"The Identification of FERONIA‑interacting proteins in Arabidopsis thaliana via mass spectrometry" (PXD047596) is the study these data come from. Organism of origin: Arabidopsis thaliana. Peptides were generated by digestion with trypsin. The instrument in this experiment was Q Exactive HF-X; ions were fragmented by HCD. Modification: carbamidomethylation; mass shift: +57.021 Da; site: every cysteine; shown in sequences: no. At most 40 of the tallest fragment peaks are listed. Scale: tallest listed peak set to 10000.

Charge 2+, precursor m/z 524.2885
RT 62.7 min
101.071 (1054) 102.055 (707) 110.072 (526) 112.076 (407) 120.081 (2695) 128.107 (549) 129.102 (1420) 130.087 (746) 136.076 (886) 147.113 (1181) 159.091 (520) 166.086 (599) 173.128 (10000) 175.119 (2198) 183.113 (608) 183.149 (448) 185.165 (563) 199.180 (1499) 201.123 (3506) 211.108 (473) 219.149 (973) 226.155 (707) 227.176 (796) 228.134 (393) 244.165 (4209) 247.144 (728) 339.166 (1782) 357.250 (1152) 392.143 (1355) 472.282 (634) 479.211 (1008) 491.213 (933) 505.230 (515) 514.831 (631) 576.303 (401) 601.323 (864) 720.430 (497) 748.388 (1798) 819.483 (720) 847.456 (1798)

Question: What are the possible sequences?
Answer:
1) SIVFEDLPK - 99%

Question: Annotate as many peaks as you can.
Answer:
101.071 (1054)[none] 102.055 (707)[immonium E] 110.072 (526)[none] 112.076 (407)[none] 120.081 (2695)[immonium F] 128.107 (549)[none] 129.102 (1420)[y1-H2O] 130.087 (746)[y1-NH3] 136.076 (886)[none] 147.113 (1181)[y1] 159.091 (520)[none] 166.086 (599)[none] 173.128 (10000)[a2] 175.119 (2198)[none] 183.113 (608)[b2-H2O] 183.149 (448)[none] 185.165 (563)[none] 199.180 (1499)[none] 201.123 (3506)[b2] 211.108 (473)[none] 219.149 (973)[int. VF-CO] 226.155 (707)[y2-H2O] 227.176 (796)[none] 228.134 (393)[none] 244.165 (4209)[y2] 247.144 (728)[int. VF] 339.166 (1782)[none] 357.250 (1152)[y3] 392.143 (1355)[int. FED] 472.282 (634)[none] 479.211 (1008)[none] 491.213 (933)[int. VFED] 505.230 (515)[int. FEDL] 514.831 (631)[none] 576.303 (401)[b5] 601.323 (864)[y5] 720.430 (497)[none] 748.388 (1798)[y6] 819.483 (720)[none] 847.456 (1798)[y7]

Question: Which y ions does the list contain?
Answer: y1, y2, y3, y5, y6 and y7.